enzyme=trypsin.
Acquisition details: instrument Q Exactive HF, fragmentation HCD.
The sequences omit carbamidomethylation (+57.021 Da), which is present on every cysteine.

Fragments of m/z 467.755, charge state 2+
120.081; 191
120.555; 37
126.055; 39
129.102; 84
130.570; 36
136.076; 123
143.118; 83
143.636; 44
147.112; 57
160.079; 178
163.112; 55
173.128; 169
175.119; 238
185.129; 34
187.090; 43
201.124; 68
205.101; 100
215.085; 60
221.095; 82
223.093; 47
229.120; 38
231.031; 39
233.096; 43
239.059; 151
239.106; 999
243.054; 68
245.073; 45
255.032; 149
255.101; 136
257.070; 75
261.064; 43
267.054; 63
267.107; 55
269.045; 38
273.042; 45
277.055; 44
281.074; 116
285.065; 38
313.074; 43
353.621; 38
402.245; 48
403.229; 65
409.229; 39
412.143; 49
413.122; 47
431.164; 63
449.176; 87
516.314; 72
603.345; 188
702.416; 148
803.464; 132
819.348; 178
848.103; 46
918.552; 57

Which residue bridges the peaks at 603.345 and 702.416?
A residue mass of 99.068, that of valine (V), matches the observed gap of 99.071.

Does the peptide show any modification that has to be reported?
No, there is none to report.

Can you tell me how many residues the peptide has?
The peptide is 8 residues long.

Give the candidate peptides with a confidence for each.
  MTVSIIDR, 99%

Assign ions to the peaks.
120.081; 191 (unassigned)
120.555; 37 (unassigned)
126.055; 39 (unassigned)
129.102; 84 (unassigned)
130.570; 36 (unassigned)
136.076; 123 (unassigned)
143.118; 83 (unassigned)
143.636; 44 (unassigned)
147.112; 57 (unassigned)
160.079; 178 (unassigned)
163.112; 55 (unassigned)
173.128; 169 (unassigned)
175.119; 238 (y1)
185.129; 34 (unassigned)
187.090; 43 (unassigned)
201.124; 68 (unassigned)
205.101; 100 (a2)
215.085; 60 (b2-H2O)
221.095; 82 (unassigned)
223.093; 47 (unassigned)
229.120; 38 (unassigned)
231.031; 39 (unassigned)
233.096; 43 (b2)
239.059; 151 (unassigned)
239.106; 999 (unassigned)
243.054; 68 (unassigned)
245.073; 45 (unassigned)
255.032; 149 (unassigned)
255.101; 136 (unassigned)
257.070; 75 (unassigned)
261.064; 43 (unassigned)
267.054; 63 (unassigned)
267.107; 55 (unassigned)
269.045; 38 (unassigned)
273.042; 45 (unassigned)
277.055; 44 (unassigned)
281.074; 116 (unassigned)
285.065; 38 (unassigned)
313.074; 43 (unassigned)
353.621; 38 (unassigned)
402.245; 48 (unassigned)
403.229; 65 (y3)
409.229; 39 (unassigned)
412.143; 49 (unassigned)
413.122; 47 (unassigned)
431.164; 63 (unassigned)
449.176; 87 (unassigned)
516.314; 72 (y4)
603.345; 188 (y5)
702.416; 148 (y6)
803.464; 132 (y7)
819.348; 178 (unassigned)
848.103; 46 (unassigned)
918.552; 57 (unassigned)

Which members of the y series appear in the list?
y1, y3, y4, y5, y6 and y7.